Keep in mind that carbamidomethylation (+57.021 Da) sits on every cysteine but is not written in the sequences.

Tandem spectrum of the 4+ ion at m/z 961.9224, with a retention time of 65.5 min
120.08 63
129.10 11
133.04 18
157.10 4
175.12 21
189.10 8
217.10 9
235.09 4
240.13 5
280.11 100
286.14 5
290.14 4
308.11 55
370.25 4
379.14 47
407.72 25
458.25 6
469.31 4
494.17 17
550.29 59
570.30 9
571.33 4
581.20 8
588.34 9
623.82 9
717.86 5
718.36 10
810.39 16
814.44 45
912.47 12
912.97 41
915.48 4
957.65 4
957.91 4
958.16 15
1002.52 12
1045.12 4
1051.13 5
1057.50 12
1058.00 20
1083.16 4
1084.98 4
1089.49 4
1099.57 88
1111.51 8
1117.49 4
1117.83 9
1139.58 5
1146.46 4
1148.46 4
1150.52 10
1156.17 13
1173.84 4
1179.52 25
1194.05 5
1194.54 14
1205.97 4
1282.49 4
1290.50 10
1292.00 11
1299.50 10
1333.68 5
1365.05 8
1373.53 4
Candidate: CFADSLEQTNHEKDSESSNDDTSFPSTPEGIKDR selected as M+1 (prob. 85%)
Mods: only the fixed ones
Calculated mass: 3842.6449 Da
Matched intensity: 69%
Backbone bonds with an ion: 15 of 33
Protein match: Reticulon-4 (RTN4, Q9NQC3)
Protein positions: 424-457
Precursor neutral mass: 3843.660 Da (M+1 peak)
Order not shown by the fragments: C1-F2, L6-D14, S15-D21, P28-E29, G30-K32
Explained peaks: 280.11 (a2), 1099.57 (y10), 120.08 (imm(F)), 550.29 (y10 2+), 308.11 (b2), 379.14 (b3), 814.44 (y7), 407.72 (y7 2+), 1179.52 (y32 3+), 175.12 (y1), 133.04 (a1), 494.17 (b4), 1002.52 (y9), 1290.50 (b23-H2O 2+), 718.36 (y13 2+ 13C), 1299.50 (b23 2+), 1117.83 (y30 3+ 13C), 623.82 (y11 2+), 588.34 (y5), 581.20 (b5), 458.25 (y8 2+), 717.86 (y13 2+), 1333.68 (y12), 286.14 (int(PST)), 915.48 (y8), 290.14 (y2), 1117.49 (y30 3+), 1084.98 (y20 2+), 1148.46 (b10-H2O)

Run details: The analysed material came from Homo sapiens. Conditions of this sample: method: strong cation exchange fractionation; extract: strong cation exchange peptide fraction; fraction: SCX fraction 5. The enzyme used for digestion was trypsin. Peptide fragmentation: HCD.